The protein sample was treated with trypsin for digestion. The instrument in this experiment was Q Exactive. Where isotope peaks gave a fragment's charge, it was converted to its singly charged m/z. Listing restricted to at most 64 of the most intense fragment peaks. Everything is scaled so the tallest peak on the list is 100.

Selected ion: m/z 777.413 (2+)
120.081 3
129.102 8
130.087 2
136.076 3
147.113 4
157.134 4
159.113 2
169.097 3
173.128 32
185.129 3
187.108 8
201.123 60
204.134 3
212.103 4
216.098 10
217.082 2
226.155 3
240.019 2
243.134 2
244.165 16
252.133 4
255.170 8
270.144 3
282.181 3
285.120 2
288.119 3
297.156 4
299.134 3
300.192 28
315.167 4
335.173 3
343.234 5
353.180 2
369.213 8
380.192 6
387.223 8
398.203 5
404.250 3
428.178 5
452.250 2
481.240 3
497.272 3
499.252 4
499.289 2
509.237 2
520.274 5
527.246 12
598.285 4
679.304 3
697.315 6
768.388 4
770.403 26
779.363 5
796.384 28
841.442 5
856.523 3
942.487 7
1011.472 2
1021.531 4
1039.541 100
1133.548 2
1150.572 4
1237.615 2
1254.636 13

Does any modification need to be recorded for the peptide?
No, none.

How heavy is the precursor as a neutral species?
Evaluating 2 × (m/z − 1.00728) gives 1552.811 Da.

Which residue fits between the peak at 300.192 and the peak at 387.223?
Peak-to-peak difference 87.031; matches serine (S), residue mass 87.032.

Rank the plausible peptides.
- SLVSQPTAPNSEVPK (99%)

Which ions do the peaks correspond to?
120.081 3 ?
129.102 8 y1-H2O
130.087 2 y1-NH3
136.076 3 ?
147.113 4 y1
157.134 4 ?
159.113 2 int VS-CO
169.097 3 int AP
173.128 32 a2
185.129 3 ?
187.108 8 int VS
201.123 60 b2
204.134 3 ?
212.103 4 int PN
216.098 10 int SQ
217.082 2 int SE
226.155 3 y2-H2O
240.019 2 ?
243.134 2 ?
244.165 16 y2
252.133 4 int PTA-H2O
255.170 8 ?
270.144 3 int PTA
282.181 3 b3-H2O
285.120 2 ?
288.119 3 ?
297.156 4 int VSQ-H2O
299.134 3 int PNS
300.192 28 b3
315.167 4 int VSQ
335.173 3 ?
343.234 5 y3
353.180 2 ?
369.213 8 b4-H2O
380.192 6 ?
387.223 8 b4
398.203 5 int QPTA
404.250 3 ?
428.178 5 int PNSE
452.250 2 ?
481.240 3 int PTAPN
497.272 3 b5-H2O
499.252 4 ?
499.289 2 ?
509.237 2 ?
520.274 5 y10^2+
527.246 12 int PNSEV
598.285 4 ?
679.304 3 ?
697.315 6 ?
768.388 4 ?
770.403 26 y7
779.363 5 ?
796.384 28 ?
841.442 5 y8
856.523 3 ?
942.487 7 y9
1011.472 2 ?
1021.531 4 y10-H2O
1039.541 100 y10
1133.548 2 ?
1150.572 4 y11-NH3
1237.615 2 y12-NH3
1254.636 13 y12

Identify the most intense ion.
m/z 1039.541 = y10; the last 10 residues (PTAPNSEVPK), charge 1+.

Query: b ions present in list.
b2, b3 and b4.

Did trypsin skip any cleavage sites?
Count: 0.